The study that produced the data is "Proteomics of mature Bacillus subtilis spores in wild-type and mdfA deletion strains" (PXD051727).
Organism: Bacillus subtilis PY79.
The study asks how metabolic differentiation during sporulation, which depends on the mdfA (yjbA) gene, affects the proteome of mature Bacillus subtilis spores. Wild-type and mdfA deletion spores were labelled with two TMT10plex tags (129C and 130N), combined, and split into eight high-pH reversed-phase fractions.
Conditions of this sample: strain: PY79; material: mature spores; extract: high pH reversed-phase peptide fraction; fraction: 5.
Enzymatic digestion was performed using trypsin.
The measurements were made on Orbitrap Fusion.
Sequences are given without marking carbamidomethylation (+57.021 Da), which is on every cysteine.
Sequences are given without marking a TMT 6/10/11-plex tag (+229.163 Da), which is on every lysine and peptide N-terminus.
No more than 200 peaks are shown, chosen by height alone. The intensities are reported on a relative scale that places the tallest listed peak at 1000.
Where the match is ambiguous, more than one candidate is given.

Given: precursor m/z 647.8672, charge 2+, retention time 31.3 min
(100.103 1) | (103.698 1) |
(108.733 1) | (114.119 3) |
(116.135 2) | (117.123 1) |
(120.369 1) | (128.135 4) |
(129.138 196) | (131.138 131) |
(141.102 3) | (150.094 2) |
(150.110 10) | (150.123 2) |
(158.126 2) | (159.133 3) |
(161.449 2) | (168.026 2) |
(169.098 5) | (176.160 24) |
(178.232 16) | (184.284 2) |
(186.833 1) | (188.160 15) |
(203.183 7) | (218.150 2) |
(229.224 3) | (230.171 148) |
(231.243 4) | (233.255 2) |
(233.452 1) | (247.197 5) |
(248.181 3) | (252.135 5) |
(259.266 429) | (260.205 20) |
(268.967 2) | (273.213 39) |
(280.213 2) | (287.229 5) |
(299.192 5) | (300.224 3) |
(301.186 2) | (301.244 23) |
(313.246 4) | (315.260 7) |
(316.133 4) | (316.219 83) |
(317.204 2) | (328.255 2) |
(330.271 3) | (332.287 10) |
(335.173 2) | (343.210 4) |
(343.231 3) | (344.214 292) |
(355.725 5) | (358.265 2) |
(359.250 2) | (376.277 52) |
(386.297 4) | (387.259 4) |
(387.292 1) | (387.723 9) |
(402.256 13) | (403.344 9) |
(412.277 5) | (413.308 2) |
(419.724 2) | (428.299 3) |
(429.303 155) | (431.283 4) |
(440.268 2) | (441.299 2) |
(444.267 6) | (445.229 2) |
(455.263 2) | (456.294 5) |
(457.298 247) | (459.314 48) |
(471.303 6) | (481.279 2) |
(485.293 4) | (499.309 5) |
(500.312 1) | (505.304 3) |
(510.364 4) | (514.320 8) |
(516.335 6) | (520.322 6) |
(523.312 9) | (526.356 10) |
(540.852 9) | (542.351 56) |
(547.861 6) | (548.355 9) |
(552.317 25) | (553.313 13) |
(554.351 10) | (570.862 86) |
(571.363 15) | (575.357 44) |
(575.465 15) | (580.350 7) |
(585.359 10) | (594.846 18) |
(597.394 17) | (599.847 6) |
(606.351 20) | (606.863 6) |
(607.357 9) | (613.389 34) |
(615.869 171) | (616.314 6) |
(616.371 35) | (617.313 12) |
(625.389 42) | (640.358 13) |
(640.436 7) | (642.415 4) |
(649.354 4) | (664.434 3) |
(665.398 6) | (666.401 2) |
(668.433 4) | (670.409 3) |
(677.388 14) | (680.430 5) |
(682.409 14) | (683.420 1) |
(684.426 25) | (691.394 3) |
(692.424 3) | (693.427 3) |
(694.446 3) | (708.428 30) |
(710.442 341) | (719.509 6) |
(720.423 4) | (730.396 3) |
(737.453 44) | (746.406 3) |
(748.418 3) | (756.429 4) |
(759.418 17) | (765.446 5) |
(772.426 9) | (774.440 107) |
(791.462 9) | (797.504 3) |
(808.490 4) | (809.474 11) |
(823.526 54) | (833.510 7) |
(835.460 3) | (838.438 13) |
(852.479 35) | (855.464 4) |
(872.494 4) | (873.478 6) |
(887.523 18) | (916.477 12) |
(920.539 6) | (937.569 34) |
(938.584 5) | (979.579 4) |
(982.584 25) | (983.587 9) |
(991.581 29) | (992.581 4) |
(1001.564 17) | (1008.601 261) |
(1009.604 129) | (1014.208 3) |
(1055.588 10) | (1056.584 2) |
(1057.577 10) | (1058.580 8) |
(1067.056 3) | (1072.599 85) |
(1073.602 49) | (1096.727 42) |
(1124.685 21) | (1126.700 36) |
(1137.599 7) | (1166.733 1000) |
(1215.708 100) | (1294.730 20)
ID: NLPAM[+15.9949]M[+15.9949]K (prob. 0.99)
Precursor error: +0.6 ppm; Share of listed intensity explained: 34%; Cleavages seen: 6 of 6; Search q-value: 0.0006; Source protein: Uncharacterized protein YqfQ (yqfQ, P54474); Protein positions: 146-152; Neutral mass: 1293.720 Da; Order not fixed by the main ion series: none
Peak assignments: 376.277 y1, 523.312 y2, 838.438 y5, 419.724 y5(2+), 344.214 b1, 457.298 b2, 554.351 b3, 625.389 b4, 772.426 b5, 358.265 y1-H2O, 359.250 y1-NH3, 459.314 y2-CH4SO, 505.304 y2-H2O, 606.351 y3-CH4SO, 677.388 y4-CH4SO, 774.440 y5-CH4SO, 387.723 y5-CH4SO(2+), 887.523 y6-CH4SO, 440.268 b2-NH3, 708.428 b5-CH4SO, 855.464 b6-CH4SO, 316.219 a1, 429.303 a2, 526.356 a3, 597.394 a4, 615.869 precursor-CH4SO(2+), 1294.730 precursor, 230.171 intact tag, 128.135 tag reporter, 129.138 tag reporter, 131.138 tag reporter, 607.357 y3-CH4SO+i, 616.371 precursor-CH4SO(2+)+i